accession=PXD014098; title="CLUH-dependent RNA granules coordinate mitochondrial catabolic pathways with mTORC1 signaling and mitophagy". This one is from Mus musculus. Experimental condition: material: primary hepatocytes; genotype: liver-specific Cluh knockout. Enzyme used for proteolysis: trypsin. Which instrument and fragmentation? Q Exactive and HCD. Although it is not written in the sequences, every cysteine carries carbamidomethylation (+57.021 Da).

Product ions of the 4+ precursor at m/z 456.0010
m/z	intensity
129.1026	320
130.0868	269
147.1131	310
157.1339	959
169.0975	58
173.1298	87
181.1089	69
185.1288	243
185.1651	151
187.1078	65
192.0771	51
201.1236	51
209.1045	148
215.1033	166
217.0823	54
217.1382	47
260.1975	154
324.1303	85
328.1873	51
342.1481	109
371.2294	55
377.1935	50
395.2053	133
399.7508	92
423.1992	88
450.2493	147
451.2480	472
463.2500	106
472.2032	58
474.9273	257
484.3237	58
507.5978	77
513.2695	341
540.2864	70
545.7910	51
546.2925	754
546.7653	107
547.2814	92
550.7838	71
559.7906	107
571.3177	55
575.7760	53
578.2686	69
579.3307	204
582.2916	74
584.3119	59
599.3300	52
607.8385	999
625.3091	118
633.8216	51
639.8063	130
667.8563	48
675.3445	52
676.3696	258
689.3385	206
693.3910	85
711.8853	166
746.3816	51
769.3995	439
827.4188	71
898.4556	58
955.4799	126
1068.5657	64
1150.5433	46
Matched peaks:
147.1131,y(1) +K
260.1975,y(2) +L
579.3307,y(10)^2+
607.8385,y(11)^2+ +G
676.3696,y(12)^2+ +H
451.2480,y(12)^3+
711.8853,y(13)^2+ +A
474.9273,y(13)^3+
769.3995,y(14)^2+ +D
513.2695,y(14)^3+
546.2925,y(15)^3+ +V
185.1288,b(2) +AL
129.1026,y(1)-18
130.0868,y(1)-17
371.2294,y(3)-17
599.3300,y(11)-17^2+
667.8563,y(12)-17^2+
157.1339,a(2)
169.0975,int(PA)
173.1298,int(SL-28)
181.1089,int(AH-28)
187.1078,int(VD-28)
201.1236,int(SL)
209.1045,int(AH)
215.1033,int(VD)
324.1303,int(DAH)
328.1873,int(LVD)
423.1992,int(VDAH)
Potential peptides: {"ALVDAHGPARNSLMQLK": 0.99}
PTMs: none
Monoisotopic mass: 1819.9727 Da
Mass error: +1.2 ppm
From protein: Hydroxyproline dehydrogenase (Prodh2, Q8VCZ9)
Taxon: Mus musculus
Neutral mass: 1819.975 Da
Stretches of unproven order: A1-L2, P8-Q15